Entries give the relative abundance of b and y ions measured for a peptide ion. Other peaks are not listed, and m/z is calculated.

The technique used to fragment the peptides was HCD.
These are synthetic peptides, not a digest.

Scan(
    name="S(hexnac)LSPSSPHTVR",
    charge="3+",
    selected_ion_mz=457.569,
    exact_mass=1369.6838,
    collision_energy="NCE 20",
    peaks={175.119: (2, "y1"), 274.187: (1, "y2"), 375.235: (2, "y3"), 392.209: (2, "y7^2"), 440.735: (77, "y8^2"), 484.251: (100, "y9^2"), 540.793: (2, "y10^2"), 609.347: (9, "y5"), 696.379: (3, "y6"), 783.411: (4, "y7"), 880.464: (25, "y8"), 967.496: (11, "y9")}
)

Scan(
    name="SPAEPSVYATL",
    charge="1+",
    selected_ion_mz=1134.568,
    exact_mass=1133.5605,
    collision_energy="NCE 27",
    peaks={185.092: (7, "b2"), 233.150: (5, "y2"), 256.129: (12, "b3"), 385.172: (40, "b4"), 482.225: (15, "b5"), 569.257: (14, "b6"), 668.325: (66, "b7"), 750.403: (100, "y7"), 831.388: (47, "b8"), 879.446: (13, "y8"), 902.425: (54, "b9"), 1003.473: (34, "b10")}
)

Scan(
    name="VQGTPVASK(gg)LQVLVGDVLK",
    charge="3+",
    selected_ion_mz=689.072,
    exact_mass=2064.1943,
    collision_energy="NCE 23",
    peaks={147.113: (3, "y1"), 228.134: (43, "b2"), 285.156: (4, "b3"), 386.203: (29, "b4"), 474.292: (2, "y4"), 483.256: (1, "b5"), 485.800: (3, "y9^2"), 531.314: (15, "y5"), 542.342: (1, "y10^2"), 548.311: (2, "b10^2"), 582.325: (6, "b6"), 612.341: (9, "b11^2"), 630.382: (17, "y6"), 653.362: (9, "b7"), 661.875: (12, "b12^2"), 663.411: (2, "y11^2"), 706.927: (9, "y12^2"), 718.417: (8, "b13^2"), 740.394: (2, "b8"), 742.446: (7, "y13^2"), 743.466: (25, "y7"), 767.951: (7, "b14^2"), 840.506: (89, "y15^2"), 842.535: (17, "y8"), 853.975: (4, "b16^2"), 891.030: (8, "y16^2"), 919.541: (100, "y17^2"), 970.593: (11, "y9"), 982.532: (2, "b9"), 983.570: (5, "y18^2"), 1083.677: (4, "y10"), 1095.616: (3, "b10")}
)

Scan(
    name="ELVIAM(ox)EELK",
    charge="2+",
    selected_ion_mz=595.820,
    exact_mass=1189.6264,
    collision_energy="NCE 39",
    peaks={147.113: (18, "y1"), 243.134: (100, "b2"), 260.197: (28, "y2"), 342.202: (14, "b3"), 389.239: (14, "y3"), 518.282: (20, "y4"), 526.324: (1, "b5"), 665.317: (20, "y5"), 673.359: (13, "b6"), 736.355: (70, "y6"), 849.439: (38, "y7"), 948.507: (14, "y8")}
)